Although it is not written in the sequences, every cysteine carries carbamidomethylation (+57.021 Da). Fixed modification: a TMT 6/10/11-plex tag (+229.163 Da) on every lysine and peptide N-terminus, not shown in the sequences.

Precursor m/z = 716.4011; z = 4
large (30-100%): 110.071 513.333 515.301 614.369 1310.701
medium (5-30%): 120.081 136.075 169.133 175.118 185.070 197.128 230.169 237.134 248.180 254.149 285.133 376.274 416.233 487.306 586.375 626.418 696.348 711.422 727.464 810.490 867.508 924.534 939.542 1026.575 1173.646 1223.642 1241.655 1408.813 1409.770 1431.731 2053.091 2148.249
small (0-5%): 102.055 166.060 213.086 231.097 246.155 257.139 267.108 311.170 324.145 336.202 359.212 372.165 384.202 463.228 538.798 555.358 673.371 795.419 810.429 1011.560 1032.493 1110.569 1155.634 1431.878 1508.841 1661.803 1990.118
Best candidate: EGVVPVGGSTELVVHFSPDTIHK [almost certain]
Molecular formula: C124[13C]8H210N30[15N]2O38; Calculated monoisotopic mass: 2861.5693 Da; Intensity explained: 80%; Bond coverage: 20 of 22; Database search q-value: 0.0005; From protein: Calponin-homology (CH) domain-containing protein (NEMVEDRAFT_v1g217474, A7STZ5); Location: 807-829; Observed mass: 2861.575 Da
Peak labels: 102.055: immonium E, 110.071: immonium H, 120.081: immonium F, 169.133: int. VP-CO, 197.128: int. VP, 213.086: int. PD, 230.169: cleaved tag, 231.097: int. TE, 237.134: int. VH, 254.149: int. PVG, 257.139: int. HF-CO, 285.133: int. HF, 311.170: int. PVGG, 336.202: int. VVH, 359.212: b1+, 372.165: int. HFS, 376.274: y1+, 384.202: int. VHF, 416.233: b2+, 487.306: a3+, 513.333: y2+, 515.301: b3+, 586.375: a4+, 614.369: b4+, 626.418: y3+, 711.422: b5+, 727.464: y4+, 810.490: b6+, 867.508: b7+, 924.534: b8+, 939.542: y6+, 1011.560: b9+, 1026.575: y7+, 1155.634: y8-H2O+, 1173.646: y8+, 1223.642: b11-H2O+, 1241.655: b11+, 1310.701: y9+, 1409.770: y10+, 1508.841: y11+, 2053.091: y17+

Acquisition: Organism of origin: Nematostella vectensis. Sample details: material: decellularized mesoglea (extracellular matrix). Enzyme: trypsin. Spectra from Q Exactive.